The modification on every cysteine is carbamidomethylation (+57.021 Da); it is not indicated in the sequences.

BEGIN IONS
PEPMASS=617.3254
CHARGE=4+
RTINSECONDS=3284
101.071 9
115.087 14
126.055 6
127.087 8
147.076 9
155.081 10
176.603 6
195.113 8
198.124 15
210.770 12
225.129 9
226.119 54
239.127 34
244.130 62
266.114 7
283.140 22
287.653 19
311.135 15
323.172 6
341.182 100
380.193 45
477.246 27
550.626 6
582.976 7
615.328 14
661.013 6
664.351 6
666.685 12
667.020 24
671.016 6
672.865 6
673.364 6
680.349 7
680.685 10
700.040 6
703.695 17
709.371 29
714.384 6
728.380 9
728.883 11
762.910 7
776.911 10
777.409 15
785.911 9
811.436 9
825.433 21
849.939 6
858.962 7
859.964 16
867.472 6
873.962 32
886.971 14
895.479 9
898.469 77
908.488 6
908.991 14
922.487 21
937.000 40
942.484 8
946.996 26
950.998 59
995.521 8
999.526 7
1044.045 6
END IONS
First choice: PQGPPPPPQGGRPPRPAQGQQPPQ
Match confidence: 99%
Chemical formula: C108H168N36O31; Mass error: +2.0 ppm; Bonds covered: 12 of 23; Protein match: Basic salivary proline-rich protein 4 (PRB4, P10163); Location: 287-310; Stretches of unproven order: P1-Q2, G10-Q20
Fragment matches: 341.182 [y3], 898.469 [y17 2+], 244.130 [y2], 226.119 [b2], 380.193 [b4], 709.371 [b21 3+], 477.246 [b5], 946.996 [y18 2+], 667.020 [b20 3+ isotope], 283.140 [b3], 198.124 [a2], 666.685 [b20 3+], 155.081 [int GP], 101.071 [imm. Q], 785.911 [y15 2+], 147.076 [y1], 195.113 [int PP], 127.087 [int GP-CO], 995.521 [y19 2+], 999.526 [b20 2+], 266.114 [b3-NH3], 1044.045 [y20 2+], 849.939 [y16 2+], 323.172 [y3-H2O]

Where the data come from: Sample organism: Homo sapiens. Fragmented using HCD.